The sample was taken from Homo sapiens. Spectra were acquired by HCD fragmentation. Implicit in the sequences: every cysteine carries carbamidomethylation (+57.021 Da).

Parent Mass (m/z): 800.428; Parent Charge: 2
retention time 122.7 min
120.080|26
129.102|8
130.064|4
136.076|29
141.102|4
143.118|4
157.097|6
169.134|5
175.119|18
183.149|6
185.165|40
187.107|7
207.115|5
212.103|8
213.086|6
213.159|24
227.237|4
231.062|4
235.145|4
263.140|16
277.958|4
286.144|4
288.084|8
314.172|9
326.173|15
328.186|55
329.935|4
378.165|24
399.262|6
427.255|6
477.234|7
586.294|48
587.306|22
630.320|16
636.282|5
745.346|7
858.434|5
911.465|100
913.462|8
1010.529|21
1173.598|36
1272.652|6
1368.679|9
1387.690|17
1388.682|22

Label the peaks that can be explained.
175.12  y1+
586.29  y4+
911.47  y7+
1010.53  y8+
1173.60  y9+
587.31  y9++
1272.65  y10+
1387.69  y11+
213.16  b2+
328.19  b3+
427.26  b4+
185.17  a2+
399.26  a4+
235.15  VY-CO internal
263.14  VY internal
314.17  VDV internal
326.17  PLD internal
378.17  DVY internal
477.23  VDVY internal
120.08  immonium F
136.08  immonium Y
1388.68  y11+ iso1

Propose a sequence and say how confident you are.
  IVDVYVPLDFYTR | high, 99%

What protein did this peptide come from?
Serine/arginine-rich splicing factor 10 (SRSF10, O75494), residues 36 to 48.